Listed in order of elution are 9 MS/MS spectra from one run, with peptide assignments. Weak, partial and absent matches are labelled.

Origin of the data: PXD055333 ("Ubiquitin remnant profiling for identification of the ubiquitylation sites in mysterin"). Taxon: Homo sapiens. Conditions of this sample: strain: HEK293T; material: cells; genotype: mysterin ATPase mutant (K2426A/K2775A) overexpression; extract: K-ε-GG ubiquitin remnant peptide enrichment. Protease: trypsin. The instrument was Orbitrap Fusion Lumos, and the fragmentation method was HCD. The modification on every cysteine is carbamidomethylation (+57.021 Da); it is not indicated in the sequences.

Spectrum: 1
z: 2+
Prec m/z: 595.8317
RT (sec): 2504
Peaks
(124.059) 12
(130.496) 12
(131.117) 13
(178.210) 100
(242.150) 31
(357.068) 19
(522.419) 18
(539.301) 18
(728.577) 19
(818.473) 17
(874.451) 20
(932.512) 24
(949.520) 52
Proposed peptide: IQMK(+114.04)TLTNK
Match confidence: 0.80
Next best: IQMKTLTNK(+114.04) - 0.10
The fragments leave the site open.
Peak labels (first sequence):
ion	m/z
y6	818.473
y7	949.520
b2	242.150

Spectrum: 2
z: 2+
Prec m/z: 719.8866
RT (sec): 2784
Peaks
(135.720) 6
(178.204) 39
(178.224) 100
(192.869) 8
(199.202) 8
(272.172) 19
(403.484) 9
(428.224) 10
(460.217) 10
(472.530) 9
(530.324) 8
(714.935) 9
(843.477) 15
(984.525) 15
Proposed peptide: (-17.03)-QLEK(+114.04)AVSGKEPR
Match confidence: 0.55
Next best: -
Peak labels:
ion	m/z
y2	272.172
y8	843.477

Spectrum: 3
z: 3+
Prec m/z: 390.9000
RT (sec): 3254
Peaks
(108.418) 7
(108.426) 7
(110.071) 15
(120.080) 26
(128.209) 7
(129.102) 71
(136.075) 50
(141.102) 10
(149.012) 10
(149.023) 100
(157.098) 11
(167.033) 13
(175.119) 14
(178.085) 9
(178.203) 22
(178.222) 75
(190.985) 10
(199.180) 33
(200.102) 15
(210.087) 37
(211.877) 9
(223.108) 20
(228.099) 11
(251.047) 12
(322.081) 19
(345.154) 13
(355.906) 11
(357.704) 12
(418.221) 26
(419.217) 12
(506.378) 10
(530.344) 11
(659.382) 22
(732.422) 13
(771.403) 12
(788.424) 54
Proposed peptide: GVLLEEK(+114.04)LR
Match confidence: 0.99
Next best: -
Peak labels:
ion	m/z
y1	175.119
y3	530.344
y4	659.382
y5	788.424
b2	157.098
y5-NH3	771.403
a2	129.102

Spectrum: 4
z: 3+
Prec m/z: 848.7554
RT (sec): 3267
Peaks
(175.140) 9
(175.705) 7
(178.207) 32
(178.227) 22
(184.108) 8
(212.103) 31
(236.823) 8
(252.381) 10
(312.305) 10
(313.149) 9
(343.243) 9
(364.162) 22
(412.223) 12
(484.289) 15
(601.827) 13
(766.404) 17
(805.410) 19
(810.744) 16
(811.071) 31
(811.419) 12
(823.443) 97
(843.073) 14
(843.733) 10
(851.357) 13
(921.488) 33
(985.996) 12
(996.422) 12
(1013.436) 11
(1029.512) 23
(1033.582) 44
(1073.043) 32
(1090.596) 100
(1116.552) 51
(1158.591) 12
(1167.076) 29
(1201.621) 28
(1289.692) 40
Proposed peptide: NPTSSSEFYK(+114.04)AQGPLPNQHSLK
Match confidence: 0.99
Next best: -
Peak labels:
ion	m/z
y4	484.289
y7	823.443
y7++	412.223
y9	1033.582
y10	1090.596
y12	1289.692
y15++	921.488
y16++	985.996
y17++	1029.512
y18++	1073.043
y19++	1116.552
y20++	1167.076
b2	212.103
b3	313.149
b9	1013.436
y11-NH3	1201.621
a2	184.108
p-NH3+++	843.073

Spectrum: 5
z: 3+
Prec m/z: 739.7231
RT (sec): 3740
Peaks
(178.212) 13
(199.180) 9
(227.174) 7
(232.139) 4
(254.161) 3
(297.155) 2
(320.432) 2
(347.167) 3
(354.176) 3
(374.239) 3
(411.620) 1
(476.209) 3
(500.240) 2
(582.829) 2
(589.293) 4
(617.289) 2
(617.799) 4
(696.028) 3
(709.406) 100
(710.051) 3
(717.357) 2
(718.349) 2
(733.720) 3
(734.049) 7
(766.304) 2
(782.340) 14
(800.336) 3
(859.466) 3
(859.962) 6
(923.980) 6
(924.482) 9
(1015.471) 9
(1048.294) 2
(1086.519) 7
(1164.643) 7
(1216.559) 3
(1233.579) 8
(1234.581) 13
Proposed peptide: QK(+114.04)ENADPRPPVQFPNLPR
Match confidence: 0.60
Next best: -
Peak labels:
ion	m/z
y10	1164.643
y10++	582.829
y12++	709.406
y15++	859.466
y16++	923.980
b3	500.240
y2-H2O	254.161
b2-NH3	354.176
b6-H2O	782.340
p-H2O+++	733.720
p-NH3+++	734.049
y16++ 13C	924.482

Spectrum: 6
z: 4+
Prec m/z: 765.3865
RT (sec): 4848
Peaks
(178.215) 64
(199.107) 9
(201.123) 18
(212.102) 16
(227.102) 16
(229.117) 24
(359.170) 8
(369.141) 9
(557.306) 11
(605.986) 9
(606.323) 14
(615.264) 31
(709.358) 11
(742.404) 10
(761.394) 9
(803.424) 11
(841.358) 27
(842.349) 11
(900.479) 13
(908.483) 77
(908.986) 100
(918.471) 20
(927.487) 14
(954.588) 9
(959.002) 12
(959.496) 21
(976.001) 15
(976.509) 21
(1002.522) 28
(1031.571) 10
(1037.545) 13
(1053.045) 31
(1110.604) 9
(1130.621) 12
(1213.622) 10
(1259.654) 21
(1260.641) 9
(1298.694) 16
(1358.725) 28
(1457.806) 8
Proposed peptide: VEEQEPELTSTPNFVVEVIKNDDGK(+114.04)K
Match confidence: 0.70
Next best: VEEQEPELTSTPNFVVEVIK(+114.04)NDDGKK - 0.15
The fragments leave the site open.
Peak labels (first sequence):
ion	m/z
y7	918.471
y9	1130.621
y10	1259.654
y11	1358.725
y12	1457.806
y15++	908.483
y15+++	605.986
y16++	959.002
y17++	1002.522
y18++	1053.045
b2	229.117
b5	615.264
b7	841.358
y9-NH3++	557.306
y21-H2O++	1213.622
a2	201.123
internal-TP	199.107
internal-PN	212.102
internal-EP	227.102
internal-PNF	359.170
y15+++ 13C	606.323
y15++ 13C	908.986
y16++ 13C	959.496

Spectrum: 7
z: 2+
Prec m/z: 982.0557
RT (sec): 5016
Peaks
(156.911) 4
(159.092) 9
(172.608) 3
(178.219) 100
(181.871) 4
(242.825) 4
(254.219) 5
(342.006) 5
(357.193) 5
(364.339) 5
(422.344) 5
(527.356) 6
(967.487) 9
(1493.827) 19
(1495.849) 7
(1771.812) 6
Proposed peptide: GIWIPDGENVK(+114.04)IPVAIK
Match confidence: 0.55
Next best: -
Peak labels:
ion	m/z
y5	527.356
y13	1493.827
b3	357.193
imm W	159.092

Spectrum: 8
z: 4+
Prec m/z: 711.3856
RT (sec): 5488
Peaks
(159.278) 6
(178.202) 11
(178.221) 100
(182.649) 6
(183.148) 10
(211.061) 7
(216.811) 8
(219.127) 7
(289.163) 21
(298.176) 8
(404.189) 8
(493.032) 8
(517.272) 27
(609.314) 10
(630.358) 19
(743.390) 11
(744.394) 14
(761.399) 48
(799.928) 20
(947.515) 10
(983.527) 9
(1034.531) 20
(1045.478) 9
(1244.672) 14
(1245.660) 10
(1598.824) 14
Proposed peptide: K(+114.04)KELLQSCDVLGIPLSSVMIIDNR
Match confidence: 0.50
Next best: KK(+114.04)ELLQSCDVLGIPLSSVMIIDNR - 0.40
The fragments leave the site open.
Peak labels (first sequence):
ion	m/z
y2	289.163
y3	404.189
y4	517.272
y5	630.358
y6	761.399
y9	1034.531
y11	1244.672
b12++	743.390
b13++	799.928
b17-NH3++	983.527
internal-PLS	298.176

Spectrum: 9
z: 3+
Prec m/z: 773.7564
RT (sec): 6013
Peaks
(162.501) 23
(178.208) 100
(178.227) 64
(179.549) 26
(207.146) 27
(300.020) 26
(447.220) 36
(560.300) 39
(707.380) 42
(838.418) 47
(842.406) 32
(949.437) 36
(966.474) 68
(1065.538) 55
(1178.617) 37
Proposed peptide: ATFLK(+114.04)LAGPQLVQMFIGDGAK
Match confidence: 0.90
Next best: -
Peak labels:
ion	m/z
y5	447.220
y6	560.300
y7	707.380
y8	838.418
y9	966.474
y10	1065.538
y11	1178.617
y9-NH3	949.437